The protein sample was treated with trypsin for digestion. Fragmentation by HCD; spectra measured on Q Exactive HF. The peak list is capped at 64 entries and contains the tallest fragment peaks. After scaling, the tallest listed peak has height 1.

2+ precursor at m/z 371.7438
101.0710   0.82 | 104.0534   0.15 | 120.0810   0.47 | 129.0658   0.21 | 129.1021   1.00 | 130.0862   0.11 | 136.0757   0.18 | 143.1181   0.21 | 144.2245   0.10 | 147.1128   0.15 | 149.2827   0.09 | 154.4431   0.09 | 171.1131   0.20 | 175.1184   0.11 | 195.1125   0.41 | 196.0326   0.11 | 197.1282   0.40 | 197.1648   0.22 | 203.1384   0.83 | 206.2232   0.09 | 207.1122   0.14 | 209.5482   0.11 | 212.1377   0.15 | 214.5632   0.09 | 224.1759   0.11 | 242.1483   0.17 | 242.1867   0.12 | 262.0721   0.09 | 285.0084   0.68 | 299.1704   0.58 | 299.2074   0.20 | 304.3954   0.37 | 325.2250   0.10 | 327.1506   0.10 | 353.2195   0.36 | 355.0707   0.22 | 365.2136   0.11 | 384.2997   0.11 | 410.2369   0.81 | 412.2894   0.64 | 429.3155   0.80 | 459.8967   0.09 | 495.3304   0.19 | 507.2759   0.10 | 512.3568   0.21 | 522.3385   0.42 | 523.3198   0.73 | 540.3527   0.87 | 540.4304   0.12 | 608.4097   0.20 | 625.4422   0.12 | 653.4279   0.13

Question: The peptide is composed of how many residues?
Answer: Residue count: 7.

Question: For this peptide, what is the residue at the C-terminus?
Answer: A = alanine.

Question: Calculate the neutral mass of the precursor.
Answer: Neutral mass = 2 × (m/z − 1.00728) = 741.473 Da.

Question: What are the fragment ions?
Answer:
101.0710	imm Q
203.1384	y2
224.1759	b2-H2O
242.1867	b2
299.1704	int(GLQ)
299.2074	b3
412.2894	b4
512.3568	a5
522.3385	b5-H2O
523.3198	b5-NH3
540.3527	b5
625.4422	a6
653.4279	b6

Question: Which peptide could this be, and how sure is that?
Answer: KLGLQIA
How sure: 0.95
Also possible: none close

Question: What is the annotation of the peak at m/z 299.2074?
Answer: m/z 299.2074 is labelled b3, which refers to the first 3 residues (KLG), charge 1+.

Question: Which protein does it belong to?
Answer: 60S ribosomal protein L7a (PCOR1329_LOCUS33567, A0ABN9SXP3, Prorocentrum cordatum), residues 283 to 289; number of other genes with the same peptide: 4.

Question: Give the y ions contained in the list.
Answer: y2.

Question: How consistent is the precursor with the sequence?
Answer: -2.5 ppm, based on a calculated m/z of 371.7447.